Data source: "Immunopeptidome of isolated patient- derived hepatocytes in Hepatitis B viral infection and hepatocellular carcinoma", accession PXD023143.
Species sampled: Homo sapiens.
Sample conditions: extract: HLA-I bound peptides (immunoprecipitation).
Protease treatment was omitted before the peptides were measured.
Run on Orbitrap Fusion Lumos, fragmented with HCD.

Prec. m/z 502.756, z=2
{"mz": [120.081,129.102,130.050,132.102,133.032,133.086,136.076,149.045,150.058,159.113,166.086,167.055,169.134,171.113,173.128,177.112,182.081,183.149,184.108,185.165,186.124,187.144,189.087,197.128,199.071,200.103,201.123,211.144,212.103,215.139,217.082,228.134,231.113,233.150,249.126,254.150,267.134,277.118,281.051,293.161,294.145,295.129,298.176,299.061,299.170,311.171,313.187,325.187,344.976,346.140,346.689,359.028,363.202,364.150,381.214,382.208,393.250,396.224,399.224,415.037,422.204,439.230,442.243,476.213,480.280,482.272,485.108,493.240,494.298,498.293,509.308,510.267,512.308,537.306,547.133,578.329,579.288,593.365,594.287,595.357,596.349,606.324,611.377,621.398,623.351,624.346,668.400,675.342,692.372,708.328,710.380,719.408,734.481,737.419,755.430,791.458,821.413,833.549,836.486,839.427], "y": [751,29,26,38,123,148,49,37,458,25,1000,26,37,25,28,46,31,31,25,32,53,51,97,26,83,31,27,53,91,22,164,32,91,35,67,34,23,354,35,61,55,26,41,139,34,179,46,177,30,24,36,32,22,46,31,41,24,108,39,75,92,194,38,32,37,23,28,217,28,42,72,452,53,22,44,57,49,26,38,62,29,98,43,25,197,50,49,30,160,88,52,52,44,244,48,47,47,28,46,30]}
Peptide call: NPVQALSEF
Probability correct: 99%
Runners-up: none
Mods: none; Chemical formula: C45H69N11O15; Calculated monoisotopic mass: 1003.4975 Da; Bonds covered: 7 of 8; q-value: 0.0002; From protein: Catenin alpha-1 (CTNNA1, P35221); Precursor neutral mass: 1003.497 Da; Order taken from the database: N1-P2
Fragment matches: [(166.086, "y1"), (295.129, "y2"), (212.103, "b2"), (311.171, "b3"), (439.230, "b4"), (510.267, "b5"), (623.351, "b6"), (710.380, "b7"), (839.427, "b8"), (277.118, "y2-H2O"), (364.150, "y3-H2O"), (293.161, "b3-H2O"), (294.145, "b3-NH3"), (422.204, "b4-NH3"), (493.240, "b5-NH3"), (606.324, "b6-NH3"), (692.372, "b7-H2O"), (821.413, "b8-H2O"), (184.108, "a2"), (482.272, "a5"), (595.357, "a6"), (169.134, "int. PV-CO"), (173.128, "int. LS-CO"), (189.087, "int. SE-CO"), (197.128, "int. PV"), (199.071, "int. SE-H2O"), (200.103, "int. QA"), (201.123, "int. LS"), (217.082, "int. SE"), (228.134, "int. VQ"), (299.170, "int. VQA"), (313.187, "int. QAL"), (325.187, "int. PVQ"), (396.224, "int. PVQA"), (509.308, "int. PVQAL"), (120.081, "immonium F")]